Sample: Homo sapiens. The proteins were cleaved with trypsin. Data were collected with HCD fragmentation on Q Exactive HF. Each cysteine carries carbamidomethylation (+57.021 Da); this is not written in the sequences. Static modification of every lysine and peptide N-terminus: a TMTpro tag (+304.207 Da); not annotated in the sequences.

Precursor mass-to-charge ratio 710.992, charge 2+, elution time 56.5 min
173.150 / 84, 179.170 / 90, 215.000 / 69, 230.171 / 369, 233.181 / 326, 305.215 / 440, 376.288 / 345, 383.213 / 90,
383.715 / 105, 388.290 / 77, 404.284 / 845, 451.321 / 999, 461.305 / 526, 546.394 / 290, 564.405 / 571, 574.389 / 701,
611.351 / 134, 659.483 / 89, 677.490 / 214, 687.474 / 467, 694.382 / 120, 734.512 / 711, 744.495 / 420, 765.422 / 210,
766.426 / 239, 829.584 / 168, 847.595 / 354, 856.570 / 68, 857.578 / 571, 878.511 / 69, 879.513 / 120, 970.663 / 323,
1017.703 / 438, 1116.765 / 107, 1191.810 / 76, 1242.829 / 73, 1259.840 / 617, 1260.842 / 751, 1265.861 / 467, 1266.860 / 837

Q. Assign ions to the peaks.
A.
m/z 305.215: cleaved tag
m/z 376.288: a1
m/z 404.284: b1
m/z 451.321: y1
m/z 461.305: b2
m/z 546.394: a3
m/z 564.405: y2
m/z 574.389: b3
m/z 659.483: y3-H2O
m/z 677.490: y3
m/z 687.474: b4
m/z 734.512: y4
m/z 744.495: b5
m/z 829.584: a6
m/z 847.595: y5
m/z 857.578: b6
m/z 970.663: b7
m/z 1017.703: y7

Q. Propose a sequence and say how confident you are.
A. VGLLGLLK
Confidence in the match: 99%

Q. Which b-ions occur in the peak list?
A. b1, b2, b3, b4, b5, b6 and b7.